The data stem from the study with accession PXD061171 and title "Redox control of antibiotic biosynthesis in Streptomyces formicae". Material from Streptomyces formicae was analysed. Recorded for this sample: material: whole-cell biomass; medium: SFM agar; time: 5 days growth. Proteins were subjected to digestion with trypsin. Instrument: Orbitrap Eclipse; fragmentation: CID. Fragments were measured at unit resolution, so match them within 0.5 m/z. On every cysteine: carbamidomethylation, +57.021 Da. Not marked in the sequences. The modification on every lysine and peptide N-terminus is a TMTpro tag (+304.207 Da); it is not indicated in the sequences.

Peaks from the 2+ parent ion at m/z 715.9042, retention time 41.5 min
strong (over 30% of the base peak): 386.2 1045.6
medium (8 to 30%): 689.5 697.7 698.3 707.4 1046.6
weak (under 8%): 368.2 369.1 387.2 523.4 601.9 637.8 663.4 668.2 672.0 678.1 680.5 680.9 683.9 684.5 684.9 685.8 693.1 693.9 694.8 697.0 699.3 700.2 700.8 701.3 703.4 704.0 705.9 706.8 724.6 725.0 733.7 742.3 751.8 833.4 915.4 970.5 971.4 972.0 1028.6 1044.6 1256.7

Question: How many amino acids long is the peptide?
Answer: Length: 9 residues.

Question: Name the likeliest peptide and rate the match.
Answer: RVEQLDPNR
Est. probability: 0.95

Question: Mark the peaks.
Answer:
1045.6  b6
386.2  y3
1046.6  b6 iso1
689.5  b3
706.8  precursor-H2O++
369.1  y3-NH3
368.2  y3-H2O
1028.6  b6-NH3
387.2  y3 iso1
742.3  y6
1256.7  b8